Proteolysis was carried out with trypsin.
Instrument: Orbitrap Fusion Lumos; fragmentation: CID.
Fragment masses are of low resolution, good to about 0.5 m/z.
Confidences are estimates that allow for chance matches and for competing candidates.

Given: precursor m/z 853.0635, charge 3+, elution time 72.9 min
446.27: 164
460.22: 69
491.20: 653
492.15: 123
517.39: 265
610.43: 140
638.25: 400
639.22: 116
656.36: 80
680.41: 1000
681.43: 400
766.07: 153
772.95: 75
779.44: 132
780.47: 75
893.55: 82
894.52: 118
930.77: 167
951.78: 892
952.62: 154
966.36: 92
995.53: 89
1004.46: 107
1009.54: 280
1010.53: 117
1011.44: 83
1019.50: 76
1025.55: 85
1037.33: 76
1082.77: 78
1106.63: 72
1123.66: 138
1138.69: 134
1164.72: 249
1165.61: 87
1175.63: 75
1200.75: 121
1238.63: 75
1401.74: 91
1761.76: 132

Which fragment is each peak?
446.27,y4
517.39,y5
680.41,y6
779.44,y7
894.52,y8
1009.54,y9
1138.69,y10
772.95,y13^2
951.78,y16^2
1082.77,y18^2
656.36,b5
491.20,b4-H2O
638.25,b5-H2O
995.53,b8-H2O
1123.66,b9-H2O
1238.63,b10-H2O
1401.74,b11-H2O
766.07,b12-H2O^2
1761.76,b14-NH3
930.77,b15-H2O^2 or b15-NH3^2
492.15,b4-H2O M+1
639.22,b5-H2O M+1
681.43,y6 M+1
780.47,y7 M+1
1010.53,y9 M+1

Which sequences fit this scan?
ETYDFPIFKDYEDDVYAAVEK (confidence 99%)

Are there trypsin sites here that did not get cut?
Yes, 1: after K9.